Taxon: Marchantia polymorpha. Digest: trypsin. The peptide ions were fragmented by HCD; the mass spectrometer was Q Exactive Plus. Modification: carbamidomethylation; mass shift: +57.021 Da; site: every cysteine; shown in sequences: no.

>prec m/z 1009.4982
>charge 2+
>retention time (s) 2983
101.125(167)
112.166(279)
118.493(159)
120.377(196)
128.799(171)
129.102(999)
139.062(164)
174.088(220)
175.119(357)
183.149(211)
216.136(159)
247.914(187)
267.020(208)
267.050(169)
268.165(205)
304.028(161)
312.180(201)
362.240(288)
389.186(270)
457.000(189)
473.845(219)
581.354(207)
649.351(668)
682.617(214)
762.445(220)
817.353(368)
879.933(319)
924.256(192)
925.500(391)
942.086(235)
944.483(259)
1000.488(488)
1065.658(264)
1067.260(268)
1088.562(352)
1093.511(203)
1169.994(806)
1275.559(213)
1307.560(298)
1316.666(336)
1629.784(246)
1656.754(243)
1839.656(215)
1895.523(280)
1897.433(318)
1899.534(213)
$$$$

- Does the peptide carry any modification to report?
  No, none.

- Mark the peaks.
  {"362.240": "y3", "649.351": "y6", "762.445": "y7", "925.500": "y8", "1088.562": "y9", "1316.666": "y11", "879.933": "y15++", "389.186": "b3", "817.353": "b7", "1093.511": "b9", "1656.754": "b14", "129.102": "y1-H2O", "1000.488": "precursor-H2O++"}

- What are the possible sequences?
  MKEGQQDIYYITGESKK
Probability: 98%